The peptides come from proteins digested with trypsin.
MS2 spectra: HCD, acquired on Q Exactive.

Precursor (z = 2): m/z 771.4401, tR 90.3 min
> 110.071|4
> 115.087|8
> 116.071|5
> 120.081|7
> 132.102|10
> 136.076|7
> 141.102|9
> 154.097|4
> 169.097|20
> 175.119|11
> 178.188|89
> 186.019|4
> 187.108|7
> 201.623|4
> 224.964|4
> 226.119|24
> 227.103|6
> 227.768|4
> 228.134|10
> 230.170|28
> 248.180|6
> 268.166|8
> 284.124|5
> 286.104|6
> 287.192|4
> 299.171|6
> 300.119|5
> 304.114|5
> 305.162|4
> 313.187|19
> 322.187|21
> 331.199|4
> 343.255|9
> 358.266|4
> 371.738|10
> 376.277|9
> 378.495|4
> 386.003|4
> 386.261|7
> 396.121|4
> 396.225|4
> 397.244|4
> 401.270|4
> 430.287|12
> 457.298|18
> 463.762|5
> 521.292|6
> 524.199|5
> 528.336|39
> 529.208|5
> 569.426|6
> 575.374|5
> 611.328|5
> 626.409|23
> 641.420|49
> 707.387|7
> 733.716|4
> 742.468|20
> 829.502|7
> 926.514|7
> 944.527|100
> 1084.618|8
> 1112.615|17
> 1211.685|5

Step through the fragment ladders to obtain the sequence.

The precursor, m/z 771.4401 with charge state 2+, has neutral mass 1540.866 Da.

Start at 1.007 (a proton) and follow the b series from the N-terminus:
b1 287.192: +286.185 = G with the terminal +229.16
b2 386.261: +99.069 = V
b3 457.298: +71.037 = A
b4 528.336: +71.038 = A
b5 641.420: +113.084 = L/I
b6 742.468: +101.048 = T
b7 829.502: +87.034 = S
b8 944.527: +115.025 = D
b10 1112.615: +168.088 = tentatively A + P, order unknown
b11 1211.685: +99.070 = V
Spacing between the final b ion and MH+ minus water: 312.18 = a gap of unknown composition

Result: (+229.16)-GVAALTSD<gap 168.088>V<gap 312.18>, incomplete where a mass is shown. L is written for L/I.

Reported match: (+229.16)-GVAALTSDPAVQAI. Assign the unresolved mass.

168.088 = PA (calculated 168.090)
312.18 = QAI (calculated 312.180)
Peptide mass: 1540.866 Da (calculated).

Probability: 0.99
Explained peaks: {"y_1": 132.102, "tag ion": 230.170, "int(PAV)": 268.166, "int(DPA)": 284.124, "int(TSD-H2O)": 286.104, "b_1": 287.192, "int(AVQ)": 299.171, "int(SDP)": 300.119, "int(TSD)": 304.114, "y_3-H2O": 313.187, "y_3": 331.199, "a_2": 358.266, "b_2": 386.261, "int(PAVQ)": 396.225, "b_3": 457.298, "b_4": 528.336, "b_5": 641.420, "b_6": 742.468, "b_7": 829.502, "b_8-H2O": 926.514, "b_8": 944.527, "a_10": 1084.618, "b_10": 1112.615, "b_11": 1211.685}